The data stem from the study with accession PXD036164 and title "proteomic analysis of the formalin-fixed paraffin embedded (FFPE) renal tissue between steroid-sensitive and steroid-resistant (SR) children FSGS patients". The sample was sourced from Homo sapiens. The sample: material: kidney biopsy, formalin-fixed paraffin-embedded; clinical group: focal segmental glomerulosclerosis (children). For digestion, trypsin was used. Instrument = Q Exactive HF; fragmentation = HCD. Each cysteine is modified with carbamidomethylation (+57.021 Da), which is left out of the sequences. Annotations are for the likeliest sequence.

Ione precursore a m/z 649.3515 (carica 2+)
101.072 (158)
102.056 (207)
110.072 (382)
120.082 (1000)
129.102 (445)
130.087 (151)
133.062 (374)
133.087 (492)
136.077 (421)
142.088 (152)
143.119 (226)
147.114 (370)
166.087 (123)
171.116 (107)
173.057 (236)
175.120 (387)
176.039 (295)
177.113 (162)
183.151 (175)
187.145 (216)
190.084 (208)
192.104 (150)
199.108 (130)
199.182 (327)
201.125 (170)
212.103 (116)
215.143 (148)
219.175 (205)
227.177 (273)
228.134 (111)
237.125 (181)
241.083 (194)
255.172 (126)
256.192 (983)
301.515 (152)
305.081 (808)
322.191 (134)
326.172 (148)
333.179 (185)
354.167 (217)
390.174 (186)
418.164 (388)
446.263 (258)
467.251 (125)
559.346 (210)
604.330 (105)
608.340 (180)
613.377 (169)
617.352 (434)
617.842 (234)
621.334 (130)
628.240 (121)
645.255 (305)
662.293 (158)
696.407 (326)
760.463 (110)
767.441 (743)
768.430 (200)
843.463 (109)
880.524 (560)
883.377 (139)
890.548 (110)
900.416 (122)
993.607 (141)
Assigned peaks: 102.06 [Imm-E] | 110.07 [Imm-H] | 129.10 [y1-H2O] | 130.09 [y1-NH3] | 147.11 [y1] | 176.04 [b1] | 241.08 [b2-CH4SO] | 305.08 [b2] | 322.19 [int. LAH] | 333.18 [y3] | 354.17 [b3-CH4SO] | 390.17 [a3] | 418.16 [b3] | 446.26 [y4] | 467.25 [b4-CH4SO] | 559.35 [y5] | 696.41 [y6] | 767.44 [y7] | 880.52 [y8] | 993.61 [y9]
ID: [+27.9949]-M[+15.9949]ELLAHLLGEK - fairly high
Mass error: +10.5 ppm
Intensity explained: 38%
Cleavages seen: 9 of 10
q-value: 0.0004
Protein: Glutathione S-transferase kappa 1 (GSTK1, Q9Y2Q3)
Taxon: Homo sapiens
Observed mass: 1296.688 Da
Order not fixed by the main ion series: G9-E10